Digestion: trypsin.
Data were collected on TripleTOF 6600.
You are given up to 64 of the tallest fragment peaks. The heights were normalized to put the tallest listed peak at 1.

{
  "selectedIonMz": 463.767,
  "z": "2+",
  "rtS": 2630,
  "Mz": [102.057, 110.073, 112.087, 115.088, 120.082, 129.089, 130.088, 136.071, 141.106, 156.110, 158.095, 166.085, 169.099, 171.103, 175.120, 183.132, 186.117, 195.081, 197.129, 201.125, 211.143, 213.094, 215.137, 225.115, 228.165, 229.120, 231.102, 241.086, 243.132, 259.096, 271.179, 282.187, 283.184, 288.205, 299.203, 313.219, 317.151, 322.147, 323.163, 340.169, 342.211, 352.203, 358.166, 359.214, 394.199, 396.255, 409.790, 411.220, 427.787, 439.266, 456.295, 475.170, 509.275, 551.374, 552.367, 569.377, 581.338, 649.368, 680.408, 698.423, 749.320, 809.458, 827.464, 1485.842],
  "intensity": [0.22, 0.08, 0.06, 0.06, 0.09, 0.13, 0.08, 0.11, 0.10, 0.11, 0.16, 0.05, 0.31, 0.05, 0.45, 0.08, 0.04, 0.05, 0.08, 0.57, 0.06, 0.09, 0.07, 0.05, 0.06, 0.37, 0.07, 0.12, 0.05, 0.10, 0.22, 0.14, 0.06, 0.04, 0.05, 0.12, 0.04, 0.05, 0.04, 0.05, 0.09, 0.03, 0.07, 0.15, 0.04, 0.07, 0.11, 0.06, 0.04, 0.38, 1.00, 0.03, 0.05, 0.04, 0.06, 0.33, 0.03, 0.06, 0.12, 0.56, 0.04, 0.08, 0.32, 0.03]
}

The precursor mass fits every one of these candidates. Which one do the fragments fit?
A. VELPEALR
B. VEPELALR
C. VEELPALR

Option: C; peptide: VEELPALR.

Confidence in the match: 0.99
Fragment matches:
* 102.057 = immonium E
* 112.087 = immonium R-NH3
* 158.095 = y1-NH3
* 169.099 = int(PA)
* 175.120 = y1
* 201.125 = a2
* 229.120 = b2
* 259.096 = int(EE)
* 271.179 = y2-NH3
* 288.205 = y2
* 342.211 = y3-NH3
* 358.166 = b3
* 439.266 = y4-NH3
* 456.295 = y4
* 569.377 = y5
* 680.408 = y6-H2O
* 698.423 = y6
* 809.458 = y7-H2O
* 827.464 = y7